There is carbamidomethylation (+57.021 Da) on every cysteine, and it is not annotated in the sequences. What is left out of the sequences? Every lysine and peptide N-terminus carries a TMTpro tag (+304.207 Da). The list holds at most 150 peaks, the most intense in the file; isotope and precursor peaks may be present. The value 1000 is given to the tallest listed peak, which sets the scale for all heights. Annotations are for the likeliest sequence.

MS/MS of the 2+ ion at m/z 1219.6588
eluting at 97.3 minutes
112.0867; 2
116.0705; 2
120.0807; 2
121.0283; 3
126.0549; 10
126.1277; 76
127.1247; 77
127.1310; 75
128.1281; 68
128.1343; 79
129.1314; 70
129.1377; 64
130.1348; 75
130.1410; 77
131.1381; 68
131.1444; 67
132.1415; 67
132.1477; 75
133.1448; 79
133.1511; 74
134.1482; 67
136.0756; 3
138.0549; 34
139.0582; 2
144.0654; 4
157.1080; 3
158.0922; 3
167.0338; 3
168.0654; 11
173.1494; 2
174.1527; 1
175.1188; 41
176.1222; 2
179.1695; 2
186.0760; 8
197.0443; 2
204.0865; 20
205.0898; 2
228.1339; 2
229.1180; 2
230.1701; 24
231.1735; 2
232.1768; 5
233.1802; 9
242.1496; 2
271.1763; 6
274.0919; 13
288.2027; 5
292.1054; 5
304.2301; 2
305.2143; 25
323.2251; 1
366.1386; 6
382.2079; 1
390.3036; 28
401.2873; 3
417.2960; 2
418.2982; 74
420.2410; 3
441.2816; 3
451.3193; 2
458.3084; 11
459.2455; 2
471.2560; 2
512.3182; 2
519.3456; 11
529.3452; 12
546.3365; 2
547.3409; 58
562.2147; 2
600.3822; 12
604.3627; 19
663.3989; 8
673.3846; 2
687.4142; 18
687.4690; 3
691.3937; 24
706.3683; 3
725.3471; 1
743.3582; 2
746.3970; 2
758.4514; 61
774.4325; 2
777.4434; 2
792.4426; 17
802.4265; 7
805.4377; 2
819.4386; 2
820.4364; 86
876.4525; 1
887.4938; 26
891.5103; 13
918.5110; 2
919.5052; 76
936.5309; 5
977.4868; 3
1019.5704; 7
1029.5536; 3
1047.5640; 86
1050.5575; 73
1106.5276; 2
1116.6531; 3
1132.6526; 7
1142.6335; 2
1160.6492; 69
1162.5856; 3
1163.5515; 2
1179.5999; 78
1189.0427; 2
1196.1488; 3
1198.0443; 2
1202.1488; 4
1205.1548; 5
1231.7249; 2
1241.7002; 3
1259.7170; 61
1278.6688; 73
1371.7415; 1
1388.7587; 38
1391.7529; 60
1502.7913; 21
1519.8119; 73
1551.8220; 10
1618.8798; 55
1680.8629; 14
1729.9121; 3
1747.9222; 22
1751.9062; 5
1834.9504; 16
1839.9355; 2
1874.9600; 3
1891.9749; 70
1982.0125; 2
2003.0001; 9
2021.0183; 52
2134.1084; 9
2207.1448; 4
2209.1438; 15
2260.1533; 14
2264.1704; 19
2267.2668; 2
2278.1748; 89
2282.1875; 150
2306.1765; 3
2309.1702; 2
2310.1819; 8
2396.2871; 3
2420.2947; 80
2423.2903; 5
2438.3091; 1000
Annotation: 175.12 y(1)+, 288.20 y(2)+, 401.29 y(3)+, 458.31 y(4)+, 529.35 y(5)+, 600.38 y(6)+, 687.41 y(7)+, 758.45 y(8)+, 887.49 y(9)+, 1050.56 y(10)+, 1179.60 y(11)+, 1278.67 y(12)+, 1391.75 y(13)+, 1519.81 y(14)+, 1618.88 y(15)+, 1747.92 y(16)+, 1834.95 y(17)+, 1891.97 y(18)+, 2021.02 y(19)+, 418.30 b(1)+, 547.34 b(2)+, 604.36 b(3)+, 691.39 b(4)+, 820.44 b(5)+, 919.51 b(6)+, 1047.56 b(7)+, 1160.65 b(8)+, 1259.72 b(9)+, 1388.76 b(10)+, 1551.82 b(11)+, 1680.86 b(12)+, 1751.91 b(13)+, 157.11 y(1)-H2O+, 158.09 y(1)-NH3+, 271.18 y(2)-NH3+, 441.28 y(4)-NH3+, 512.32 y(5)-NH3+, 1502.79 y(14)-NH3+, 1729.91 y(16)-H2O+, 1874.96 y(18)-NH3+, 2003.00 y(19)-H2O+, 673.38 b(4)-H2O+, 802.43 b(5)-H2O+, 1029.55 b(7)-H2O+, 1142.63 b(8)-H2O+, 1241.70 b(9)-H2O+, 1371.74 b(10)-NH3+, 390.30 a(1)+, 519.35 a(2)+, 663.40 a(4)+, 792.44 a(5)+, 891.51 a(6)+, 1019.57 a(7)+, 1132.65 a(8)+, 1231.72 a(9)+, 2438.31 p+, 228.13 internal VQ, 229.12 internal EV, 242.15 internal QL, 112.09 Imm-R-NH3, 136.08 Imm-Y, 305.21 whole tag, 126.13 reporter ion, 127.12 reporter ion, 127.13 reporter ion, 128.13 reporter ion, 128.13 reporter ion, 129.13 reporter ion, 129.14 reporter ion, 130.13 reporter ion, 130.14 reporter ion, 131.14 reporter ion, 131.14 reporter ion, 132.14 reporter ion, 132.15 reporter ion, 133.14 reporter ion, 133.15 reporter ion, 134.15 reporter ion, 176.12 y(1)+ M+1
Candidate sequences:
#1 LEGSEVQLVEYEASAAGLIR | near certain
Modifications: only the fixed ones; Share of listed intensity explained: 85%; Observed mass: 2437.303 Da

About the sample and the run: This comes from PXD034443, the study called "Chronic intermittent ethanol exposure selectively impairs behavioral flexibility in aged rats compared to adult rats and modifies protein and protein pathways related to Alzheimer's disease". The sample was taken from Rattus norvegicus. Sample details: material: hippocampus; time: young adult (8 weeks old at start); tmt mix: ethanol gavage and water gavage rats; fraction: 17. The protease here was trypsin. MS instrument: Q Exactive HF.